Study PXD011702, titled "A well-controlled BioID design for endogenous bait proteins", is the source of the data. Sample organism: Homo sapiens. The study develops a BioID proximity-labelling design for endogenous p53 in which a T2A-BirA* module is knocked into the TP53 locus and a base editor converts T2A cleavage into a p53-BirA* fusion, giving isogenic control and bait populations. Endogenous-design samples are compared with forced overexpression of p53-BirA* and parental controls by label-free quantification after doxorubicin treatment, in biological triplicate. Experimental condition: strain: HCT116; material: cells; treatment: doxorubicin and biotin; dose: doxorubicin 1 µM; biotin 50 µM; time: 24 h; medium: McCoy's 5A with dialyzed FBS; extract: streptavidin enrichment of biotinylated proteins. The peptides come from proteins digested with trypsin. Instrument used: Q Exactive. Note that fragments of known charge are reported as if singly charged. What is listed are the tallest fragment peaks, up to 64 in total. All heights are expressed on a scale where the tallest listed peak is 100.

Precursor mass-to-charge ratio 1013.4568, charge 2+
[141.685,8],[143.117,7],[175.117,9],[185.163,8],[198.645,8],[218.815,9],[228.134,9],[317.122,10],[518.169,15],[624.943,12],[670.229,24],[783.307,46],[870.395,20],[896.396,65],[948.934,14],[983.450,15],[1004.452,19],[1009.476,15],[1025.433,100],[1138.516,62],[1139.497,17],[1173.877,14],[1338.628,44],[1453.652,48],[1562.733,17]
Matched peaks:
m/z 143.117: a2
m/z 175.117: y1
m/z 228.134: b3
m/z 670.229: y3
m/z 783.307: y4
m/z 870.395: b9-H2O
m/z 896.396: y5
m/z 983.450: b10-H2O
m/z 1004.452: precursor-H2O²⁺
m/z 1025.433: y6
m/z 1138.516: y7
m/z 1338.628: y9
m/z 1453.652: y10
First choice: GLGTDEDSLIEIIC[Glutathione]SR
How sure: 0.85
Competing matches: none
Elemental formula: C81H136N22O34S2 | Calculated monoisotopic mass: 2024.9031 Da | Explained intensity: 76% | Cleavages seen: 9 of 15 | Residues the ladder does not order: G1-G3, T4-E6, S8-L9, C14-S15